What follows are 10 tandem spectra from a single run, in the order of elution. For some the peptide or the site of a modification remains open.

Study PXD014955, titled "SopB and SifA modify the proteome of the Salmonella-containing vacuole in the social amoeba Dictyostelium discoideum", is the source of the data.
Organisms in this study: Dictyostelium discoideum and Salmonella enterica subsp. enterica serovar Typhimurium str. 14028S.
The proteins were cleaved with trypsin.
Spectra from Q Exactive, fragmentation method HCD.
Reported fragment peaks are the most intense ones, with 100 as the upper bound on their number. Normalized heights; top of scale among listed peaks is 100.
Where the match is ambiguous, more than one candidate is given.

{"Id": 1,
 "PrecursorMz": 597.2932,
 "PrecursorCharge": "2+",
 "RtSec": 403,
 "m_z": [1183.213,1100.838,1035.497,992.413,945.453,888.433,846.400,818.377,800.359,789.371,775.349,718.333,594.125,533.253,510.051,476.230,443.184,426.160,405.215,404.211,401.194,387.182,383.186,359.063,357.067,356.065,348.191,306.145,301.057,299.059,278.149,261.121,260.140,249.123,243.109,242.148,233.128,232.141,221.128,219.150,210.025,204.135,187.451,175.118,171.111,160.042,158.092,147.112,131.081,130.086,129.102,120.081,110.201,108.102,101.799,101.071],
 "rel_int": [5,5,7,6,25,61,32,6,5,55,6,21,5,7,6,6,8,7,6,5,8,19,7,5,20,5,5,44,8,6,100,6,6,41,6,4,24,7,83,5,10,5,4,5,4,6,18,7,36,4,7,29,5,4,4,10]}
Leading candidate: TFVANQEAE[Carbamidomethyl]K (prob. 60%) / [Carbamidomethyl]-TFVANQEAEK (prob. 5%)
Ion assignments for the first candidate:
ion	m/z
y1	147.112
y3	404.211
y4	533.253
y6	775.349
y7	846.400
y8	945.453
b2	249.123
b3	348.191
y1-H2O	129.102
y1-NH3	130.086
y3-NH3	387.182
a2	221.128
int ANQE	443.184
imm. Q	101.071
imm. F	120.081

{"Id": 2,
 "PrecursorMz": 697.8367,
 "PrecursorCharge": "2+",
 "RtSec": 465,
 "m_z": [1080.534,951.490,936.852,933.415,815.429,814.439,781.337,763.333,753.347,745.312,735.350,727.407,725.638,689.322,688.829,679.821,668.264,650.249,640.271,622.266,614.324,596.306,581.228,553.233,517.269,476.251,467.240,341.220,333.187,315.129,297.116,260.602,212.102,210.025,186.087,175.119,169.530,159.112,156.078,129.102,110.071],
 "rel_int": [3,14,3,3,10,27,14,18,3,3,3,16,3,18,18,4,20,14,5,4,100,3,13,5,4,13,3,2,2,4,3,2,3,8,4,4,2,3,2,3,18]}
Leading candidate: [Formyl]-TGQEHSLPPSGTR (prob. 80%) / T[Formyl]GQEHSLPPSGTR (prob. 5%)
Ion assignments for the first candidate:
ion	m/z
y1	175.119
y3	333.187
y5	517.269
y6	614.324
y7	727.407
y8	814.439
y9	951.490
y9(2+)	476.251
y10	1080.534
b3	315.129
b5	581.228
b6	668.264
b7	781.337
y6-H2O	596.306
y9-H2O(2+)	467.240
b3-H2O	297.116
b6-H2O	650.249
b7-H2O	763.333
a5	553.233
a7	753.347
parent-H2O(2+)	688.829
parent-NH3(2+)	689.322
int GQ	186.087
imm. H	110.071

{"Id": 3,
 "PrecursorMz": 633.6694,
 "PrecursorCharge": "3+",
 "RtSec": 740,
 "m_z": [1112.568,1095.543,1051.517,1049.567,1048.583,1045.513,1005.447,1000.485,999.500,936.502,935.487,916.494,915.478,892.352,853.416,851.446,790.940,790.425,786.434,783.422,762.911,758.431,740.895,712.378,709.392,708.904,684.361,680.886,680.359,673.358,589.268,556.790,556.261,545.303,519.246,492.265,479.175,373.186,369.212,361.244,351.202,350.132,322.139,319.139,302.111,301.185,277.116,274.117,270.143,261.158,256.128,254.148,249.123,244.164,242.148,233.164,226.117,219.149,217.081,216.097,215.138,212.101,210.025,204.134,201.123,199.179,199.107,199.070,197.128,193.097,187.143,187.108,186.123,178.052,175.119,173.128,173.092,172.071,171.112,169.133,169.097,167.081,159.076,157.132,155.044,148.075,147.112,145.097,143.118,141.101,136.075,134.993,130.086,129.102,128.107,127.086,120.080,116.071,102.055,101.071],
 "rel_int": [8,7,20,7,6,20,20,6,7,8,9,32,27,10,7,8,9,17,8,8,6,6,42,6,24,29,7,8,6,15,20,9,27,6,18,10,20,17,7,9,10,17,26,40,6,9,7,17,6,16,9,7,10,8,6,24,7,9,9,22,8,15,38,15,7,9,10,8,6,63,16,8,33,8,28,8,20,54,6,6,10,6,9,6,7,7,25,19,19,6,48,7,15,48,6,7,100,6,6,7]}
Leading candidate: GNFVGPTILTDVKPHM[Oxidation]R isolated at M+1 (prob. 99%)
Ion assignments:
ion	m/z
y1	175.119
y4	556.261
y5	684.361
y6	783.422
y8	999.500
y9	1112.568
y9(2+)	556.790
y12(2+)	712.378
y13(2+)	740.895
y14(2+)	790.425
b2	172.071
b3	319.139
y4-CH4SO	492.265
y9-CH4SO	1048.583
y9-NH3	1095.543
y14-CH4SO(2+)	758.431
b2-NH3	155.044
b3-NH3	302.111
int VGP	254.148
int GPT	256.128
int GPTI	369.212
imm. F	120.080

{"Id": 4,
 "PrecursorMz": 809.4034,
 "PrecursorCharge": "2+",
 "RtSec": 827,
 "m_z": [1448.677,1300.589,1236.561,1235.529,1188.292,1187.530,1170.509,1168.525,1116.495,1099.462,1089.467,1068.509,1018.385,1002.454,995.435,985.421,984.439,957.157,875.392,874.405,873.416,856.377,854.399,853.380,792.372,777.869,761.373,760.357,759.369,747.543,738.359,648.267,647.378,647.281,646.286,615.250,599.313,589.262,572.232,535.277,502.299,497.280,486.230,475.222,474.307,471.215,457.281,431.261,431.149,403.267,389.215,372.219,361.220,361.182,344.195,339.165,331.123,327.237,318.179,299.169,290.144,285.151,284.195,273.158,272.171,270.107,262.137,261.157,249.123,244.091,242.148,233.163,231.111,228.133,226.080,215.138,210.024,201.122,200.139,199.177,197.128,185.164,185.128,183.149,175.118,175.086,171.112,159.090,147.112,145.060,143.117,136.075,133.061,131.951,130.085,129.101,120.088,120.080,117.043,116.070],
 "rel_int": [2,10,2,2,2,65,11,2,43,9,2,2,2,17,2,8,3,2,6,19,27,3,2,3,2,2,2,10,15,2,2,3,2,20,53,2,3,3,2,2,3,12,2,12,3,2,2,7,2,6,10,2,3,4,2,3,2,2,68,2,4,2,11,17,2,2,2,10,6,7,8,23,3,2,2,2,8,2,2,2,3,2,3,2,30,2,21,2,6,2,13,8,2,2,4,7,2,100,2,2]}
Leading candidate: GLFIANQ[Deamidated]NIGNNADR (prob. 70%) / GLFIANQN[Deamidated]IGNNADR (prob. 25%)
Ion assignments for the first candidate:
ion	m/z
y1	175.118
y2	290.144
y3	361.182
y4	475.222
y5	589.262
y6	646.286
y7	759.369
y8	873.416
y9	1002.454
y10	1116.495
y11	1187.530
b2	171.112
b3	318.179
b4	431.261
b5	502.299
y9-H2O	984.439
y9-NH3	985.421
y10-NH3	1099.462
y11-NH3	1170.509
b6-NH3	599.313
a2	143.117
a4	403.267
a5	474.307
int IA	185.128
int NI-CO	200.139
int NI	228.133
int LF-CO	233.163
int NQ[Deamidated]	244.091
int LF	261.157
int NIG	285.151
int IAN	299.169
int NQ[Deamidated]NI	471.215
imm. F	120.080

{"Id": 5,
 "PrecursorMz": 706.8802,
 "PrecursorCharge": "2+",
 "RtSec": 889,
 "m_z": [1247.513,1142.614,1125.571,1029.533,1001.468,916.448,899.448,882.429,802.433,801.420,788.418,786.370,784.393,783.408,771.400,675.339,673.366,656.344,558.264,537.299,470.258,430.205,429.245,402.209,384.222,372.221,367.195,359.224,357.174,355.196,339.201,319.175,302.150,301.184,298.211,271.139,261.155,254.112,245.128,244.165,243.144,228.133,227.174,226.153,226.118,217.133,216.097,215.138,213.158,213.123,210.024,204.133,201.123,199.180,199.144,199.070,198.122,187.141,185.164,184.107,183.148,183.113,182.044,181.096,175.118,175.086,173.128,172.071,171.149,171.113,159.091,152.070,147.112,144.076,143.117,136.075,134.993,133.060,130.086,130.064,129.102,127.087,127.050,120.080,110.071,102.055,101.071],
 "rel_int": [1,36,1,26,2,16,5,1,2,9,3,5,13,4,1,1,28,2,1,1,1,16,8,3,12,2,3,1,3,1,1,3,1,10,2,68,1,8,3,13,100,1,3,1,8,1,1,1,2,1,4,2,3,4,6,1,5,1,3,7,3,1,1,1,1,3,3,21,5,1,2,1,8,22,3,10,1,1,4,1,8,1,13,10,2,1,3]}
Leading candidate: [Carbamidomethyl]-NVILDQPFGQPK (prob. 85%)
Ion assignments:
ion	m/z
y1	147.112
y2	244.165
y3	372.221
y4	429.245
y6	673.366
y7	801.420
y8	916.448
y9	1029.533
y10	1142.614
b1	172.071
b2	271.139
b3	384.222
y1-H2O	129.102
y1-NH3	130.086
y2-H2O	226.153
y3-NH3	355.196
y6-NH3	656.344
y7-NH3	784.393
b2-NH3	254.112
b3-NH3	367.195
a1	144.076
a2	243.144
int VI-CO	185.164
int QP-CO	198.122
int IL-CO	199.180
int VI	213.158
int PF-CO	217.133
int QP	226.118
int IL	227.174
int PF	245.128
int PFG	302.150
int LDQ	357.174
int QPFG	430.205
int ILDQ	470.258
imm. Q	101.071
imm. F	120.080

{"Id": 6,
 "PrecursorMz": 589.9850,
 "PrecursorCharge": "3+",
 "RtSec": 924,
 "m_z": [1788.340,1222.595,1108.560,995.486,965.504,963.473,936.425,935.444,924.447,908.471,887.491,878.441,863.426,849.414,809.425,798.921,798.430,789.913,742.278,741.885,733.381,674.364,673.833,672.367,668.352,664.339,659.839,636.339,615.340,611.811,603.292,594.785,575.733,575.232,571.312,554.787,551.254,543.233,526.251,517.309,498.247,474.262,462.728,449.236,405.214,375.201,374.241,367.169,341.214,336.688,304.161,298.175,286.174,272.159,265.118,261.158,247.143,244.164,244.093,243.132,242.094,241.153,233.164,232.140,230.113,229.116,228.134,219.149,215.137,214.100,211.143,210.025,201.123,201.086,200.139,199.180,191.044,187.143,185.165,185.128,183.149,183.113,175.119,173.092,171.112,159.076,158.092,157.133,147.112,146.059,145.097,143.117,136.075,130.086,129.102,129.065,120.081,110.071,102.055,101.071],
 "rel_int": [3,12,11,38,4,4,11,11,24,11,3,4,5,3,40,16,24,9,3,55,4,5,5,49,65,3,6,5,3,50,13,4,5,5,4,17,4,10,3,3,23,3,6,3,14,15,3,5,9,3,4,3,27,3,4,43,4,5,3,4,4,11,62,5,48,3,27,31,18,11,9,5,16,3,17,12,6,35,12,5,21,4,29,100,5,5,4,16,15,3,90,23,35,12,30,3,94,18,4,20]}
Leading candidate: TALFLNLADHPTIE[Carbamidomethyl]R (prob. 55%)
Ion assignments:
ion	m/z
y1	175.119
y3	474.262
y5	672.367
y5(2+)	336.688
y6	809.425
y6(2+)	405.214
y7	924.447
y7(2+)	462.728
y8	995.486
y8(2+)	498.247
y9	1108.560
y9(2+)	554.787
y10	1222.595
y10(2+)	611.811
y11(2+)	668.352
y12(2+)	741.885
y13(2+)	798.430
b2	173.092
b3	286.174
y1-NH3	158.092
y10-NH3(2+)	603.292
y11-NH3(2+)	659.839
y12-NH3(2+)	733.381
y13-NH3(2+)	789.913
a2	145.097
int AL-CO	157.133
int AL	185.128
int TI-CO	187.143
int LN-CO	200.139
int TI	215.137
int LN	228.134
int LF-CO	233.164
int LF	261.158
int LNL	341.214
int LFL	374.241
int FLN	375.201
imm. H	110.071
imm. F	120.081

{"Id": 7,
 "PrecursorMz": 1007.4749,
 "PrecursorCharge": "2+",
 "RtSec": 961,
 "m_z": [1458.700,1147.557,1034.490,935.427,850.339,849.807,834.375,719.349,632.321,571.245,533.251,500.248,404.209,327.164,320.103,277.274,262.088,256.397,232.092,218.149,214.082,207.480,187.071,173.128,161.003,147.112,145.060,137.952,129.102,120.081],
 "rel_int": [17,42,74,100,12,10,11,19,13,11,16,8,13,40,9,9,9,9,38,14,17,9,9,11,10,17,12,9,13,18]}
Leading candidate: SGSIFNNM[Oxidation]IVTDSVEE[Carbamidomethyl]AK (prob. 70%)
Ion assignments:
ion	m/z
y1	147.112
y2	218.149
y3	404.209
y4	533.251
y5	632.321
y6	719.349
y7	834.375
y8	935.427
y9	1034.490
y10	1147.557
b2	145.060
b3	232.092
y1-H2O	129.102
y13-CH4SO	1458.700
b3-H2O	214.082
b4-H2O	327.164
b8-NH3	850.339
imm. F	120.081

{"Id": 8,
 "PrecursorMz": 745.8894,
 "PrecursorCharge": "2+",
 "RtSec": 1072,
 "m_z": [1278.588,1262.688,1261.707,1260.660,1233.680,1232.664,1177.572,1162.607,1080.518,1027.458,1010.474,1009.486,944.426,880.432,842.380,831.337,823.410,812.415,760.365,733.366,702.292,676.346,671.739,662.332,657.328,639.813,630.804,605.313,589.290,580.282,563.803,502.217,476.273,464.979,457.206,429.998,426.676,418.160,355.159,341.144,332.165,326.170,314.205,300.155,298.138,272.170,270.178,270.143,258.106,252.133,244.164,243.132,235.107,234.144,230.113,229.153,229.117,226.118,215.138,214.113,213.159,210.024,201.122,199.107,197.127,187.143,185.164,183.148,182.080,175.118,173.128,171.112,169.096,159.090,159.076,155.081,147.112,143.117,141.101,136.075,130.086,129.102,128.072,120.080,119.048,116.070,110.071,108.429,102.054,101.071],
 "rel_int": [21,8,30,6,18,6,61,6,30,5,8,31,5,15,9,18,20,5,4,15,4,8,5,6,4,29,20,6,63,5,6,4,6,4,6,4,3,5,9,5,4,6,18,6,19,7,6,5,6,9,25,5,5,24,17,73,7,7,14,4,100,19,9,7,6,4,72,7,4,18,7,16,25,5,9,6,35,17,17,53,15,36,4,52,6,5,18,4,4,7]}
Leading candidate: VLTPAEFAE[Carbamidomethyl]EISK (prob. 60%) / VLTPAE[Carbamidomethyl]FAEEISK (prob. 5%)
Ion assignments for the first candidate:
ion	m/z
y1	147.112
y2	234.144
y4	476.273
y5	662.332
y6	733.366
y7	880.432
y8	1009.486
y9	1080.518
y10	1177.572
y10(2+)	589.290
y11(2+)	639.813
b2	213.159
b3	314.205
y1-H2O	129.102
y1-NH3	130.086
y10-H2O(2+)	580.282
y11-H2O(2+)	630.804
a2	185.164
int PA-CO	141.101
int PA	169.096
int TP-CO	171.112
int IS-CO	173.128
int LT-CO	187.143
int LT-H2O	197.127
int TP	199.107
int IS	201.122
int LT	215.138
int AE[Carbamidomethyl]-CO	230.113
int EI	243.132
int TPA-H2O	252.133
int AE[Carbamidomethyl]	258.106
int TPA	270.143
int PAE	298.138
imm. E	102.054
imm. F	120.080

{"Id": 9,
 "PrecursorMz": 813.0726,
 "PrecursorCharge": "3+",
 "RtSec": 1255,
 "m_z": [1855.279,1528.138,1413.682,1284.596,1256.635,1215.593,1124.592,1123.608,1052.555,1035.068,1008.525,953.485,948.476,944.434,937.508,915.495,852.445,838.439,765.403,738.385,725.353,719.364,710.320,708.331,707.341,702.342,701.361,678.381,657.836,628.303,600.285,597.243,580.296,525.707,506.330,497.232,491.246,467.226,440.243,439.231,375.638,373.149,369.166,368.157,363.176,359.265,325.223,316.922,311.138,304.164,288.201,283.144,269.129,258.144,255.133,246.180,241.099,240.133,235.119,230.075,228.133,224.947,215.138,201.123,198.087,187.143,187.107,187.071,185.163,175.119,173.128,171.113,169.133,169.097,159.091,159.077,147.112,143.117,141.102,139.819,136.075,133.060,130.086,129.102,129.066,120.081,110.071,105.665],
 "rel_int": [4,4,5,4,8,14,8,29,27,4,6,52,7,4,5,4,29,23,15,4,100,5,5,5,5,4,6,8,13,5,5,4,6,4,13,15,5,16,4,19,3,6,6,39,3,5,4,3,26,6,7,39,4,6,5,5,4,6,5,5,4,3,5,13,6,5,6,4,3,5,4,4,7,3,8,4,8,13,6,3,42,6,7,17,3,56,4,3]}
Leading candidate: YFGVIWDAAGGGSFAVIPHEASGK isolated at M+1 (prob. 90%)
Ion assignments:
ion	m/z
y1	147.112
y5	491.246
y6	628.303
y7	725.353
y7(2+)	363.176
y8	838.439
y9	937.508
b2	311.138
b3	368.157
b4	467.226
y1-H2O	129.102
y1-NH3	130.086
y2-NH3	187.107
y7-H2O	707.341
y7-NH3	708.331
a2	283.144
a4	439.231
int AG	129.066
int AV-CO	143.117
int AS	159.077
int AV	171.113
int DA	187.071
int PH	235.119
int FGV	304.164
int WDA	373.149
imm. H	110.071
imm. F	120.081
imm. Y	136.075
imm. W	159.091

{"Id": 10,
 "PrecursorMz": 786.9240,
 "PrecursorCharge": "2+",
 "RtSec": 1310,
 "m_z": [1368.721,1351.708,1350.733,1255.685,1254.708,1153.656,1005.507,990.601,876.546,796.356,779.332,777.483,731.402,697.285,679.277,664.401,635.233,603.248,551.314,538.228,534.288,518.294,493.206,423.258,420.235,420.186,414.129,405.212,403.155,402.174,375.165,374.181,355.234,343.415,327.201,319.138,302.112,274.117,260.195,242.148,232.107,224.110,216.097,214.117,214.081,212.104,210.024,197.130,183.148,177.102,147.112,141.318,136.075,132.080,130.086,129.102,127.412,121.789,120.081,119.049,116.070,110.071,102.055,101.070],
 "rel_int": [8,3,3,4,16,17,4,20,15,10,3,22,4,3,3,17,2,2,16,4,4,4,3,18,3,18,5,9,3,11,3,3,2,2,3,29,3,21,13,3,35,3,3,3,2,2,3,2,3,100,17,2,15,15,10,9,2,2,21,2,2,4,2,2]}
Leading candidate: [Carbamidomethyl]-FNTYNVLLQYIK (prob. 55%)
Ion assignments:
ion	m/z
y1	147.112
y2	260.195
y3	423.258
y4	551.314
y5	664.401
y6	777.483
y7	876.546
y8	990.601
y9	1153.656
y10	1254.708
b2	319.138
b3	420.186
b5	697.285
b6	796.356
y1-H2O	129.102
y1-NH3	130.086
y4-NH3	534.288
y11-H2O	1350.733
y11-NH3	1351.708
b2-NH3	302.112
b3-H2O	402.174
b3-NH3	403.155
b5-H2O	679.277
b6-NH3	779.332
b8-NH3	1005.507
a1	177.102
int NV	214.117
int NT	216.097
int LQ	242.148
int NVL	327.201
int LLQ	355.234
int LQY	405.212
int LLQY	518.294
imm. Q	101.070
imm. F	120.081
imm. Y	136.075